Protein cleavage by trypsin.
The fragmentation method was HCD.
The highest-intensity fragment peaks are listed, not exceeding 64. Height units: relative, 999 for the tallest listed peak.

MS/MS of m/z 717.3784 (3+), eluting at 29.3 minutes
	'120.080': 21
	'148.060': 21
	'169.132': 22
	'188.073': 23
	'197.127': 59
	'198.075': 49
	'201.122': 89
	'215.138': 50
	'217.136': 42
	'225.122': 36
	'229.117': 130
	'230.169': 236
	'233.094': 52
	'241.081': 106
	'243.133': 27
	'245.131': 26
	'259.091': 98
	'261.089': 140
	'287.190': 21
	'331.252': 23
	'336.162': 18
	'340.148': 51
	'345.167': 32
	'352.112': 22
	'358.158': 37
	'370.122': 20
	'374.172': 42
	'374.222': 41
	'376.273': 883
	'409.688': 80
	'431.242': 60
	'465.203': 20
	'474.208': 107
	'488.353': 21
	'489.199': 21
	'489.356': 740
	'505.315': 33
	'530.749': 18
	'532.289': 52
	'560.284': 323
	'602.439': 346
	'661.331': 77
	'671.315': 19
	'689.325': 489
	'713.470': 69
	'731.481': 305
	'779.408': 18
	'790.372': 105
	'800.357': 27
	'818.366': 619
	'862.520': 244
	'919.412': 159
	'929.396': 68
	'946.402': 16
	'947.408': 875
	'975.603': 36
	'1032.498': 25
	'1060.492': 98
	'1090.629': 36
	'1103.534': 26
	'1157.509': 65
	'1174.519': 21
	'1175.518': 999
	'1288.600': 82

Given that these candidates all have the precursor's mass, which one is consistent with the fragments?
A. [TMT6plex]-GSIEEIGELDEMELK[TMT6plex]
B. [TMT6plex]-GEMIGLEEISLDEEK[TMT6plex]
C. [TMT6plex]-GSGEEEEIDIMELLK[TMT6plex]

C - [TMT6plex]-GSGEEEEIDIMELLK[TMT6plex]. Matched fragment ions of the b and y series: 4 for A, 3 for B and 17 for C.

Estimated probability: 99%
What each peak is:
1175.518  b9
376.273  y1
947.408  b7
489.356  y2
818.366  b6
689.325  b5
602.439  y3
560.284  b4
731.481  y4
862.520  y5
230.169  tag ion
919.412  a7
261.089  internal-ME
229.117  internal-ID
241.081  internal-EE-H2O
790.372  a6
259.091  internal-EE
1060.492  b8
201.122  internal-ID-CO
1288.600  b10
661.331  a5
713.470  y4-H2O
929.396  b7-H2O
1157.509  b9-H2O
431.242  b3
233.094  internal-ME-CO
532.289  a4
340.148  internal-EID-H2O
215.138  internal-EI-CO
374.172  internal-IME
217.136  internal-IM-CO
374.222  b2
358.158  internal-EID
225.122  internal-EI-H2O
975.603  y6
1090.629  y7
243.133  internal-EI
800.357  b6-H2O
245.131  internal-IM
1032.498  a8
489.199  internal-DIME
287.190  b1
671.315  b5-H2O